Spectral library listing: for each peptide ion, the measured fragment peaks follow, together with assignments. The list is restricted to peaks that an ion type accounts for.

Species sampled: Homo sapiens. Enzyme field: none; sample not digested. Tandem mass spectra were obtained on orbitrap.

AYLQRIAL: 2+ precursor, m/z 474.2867
-----
132.102 12 = y1
136.076 85 = Imm-Y
203.139 5 = y2
207.113 64 = a2
235.108 15 = b2
242.150 6 = internal-LQ
285.167 3 = internal-QR
398.251 13 = internal-LQR
455.297 3 = y4-NH3
469.288 3 = internal-QRIA
472.324 11 = y4
561.313 3 = internal-YLQR
583.352 6 = y5-NH3
600.382 60 = y5
632.351 14 = b5
713.466 100 = y6
717.440 4 = a6
745.435 5 = b6
876.531 10 = y7
-----
Chance of being right: 0.99

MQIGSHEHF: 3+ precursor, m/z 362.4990
-----
110.071 100 = Imm-H
120.081 59 = Imm-F
166.086 17 = y1
282.120 12 = internal-GSH
303.145 31 = y2
357.154 10 = y6²⁺
411.162 16 = internal-GSHE
414.177 9 = y3-H2O
432.187 8 = y3
569.246 12 = y4
713.301 30 = y6
-----
Chance of being right: 0.99

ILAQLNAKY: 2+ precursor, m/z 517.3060
-----
136.076 28 = Imm-Y
199.180 100 = a2
227.176 41 = b2
310.176 28 = y2
495.256 18 = y4
608.340 25 = y5
807.437 37 = y7
-----
Chance of being right: 0.99

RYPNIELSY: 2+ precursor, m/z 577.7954
-----
136.076 38 = Imm-Y
182.081 55 = y1
269.114 29 = y2
320.172 6 = b2
531.267 45 = b4
616.356 26 = a5
644.350 31 = b5
745.398 40 = a6
756.366 6 = b6-NH3
773.394 100 = b6
858.485 33 = a7
886.479 12 = b7
955.498 8 = b8-H2O
-----
Chance of being right: 0.99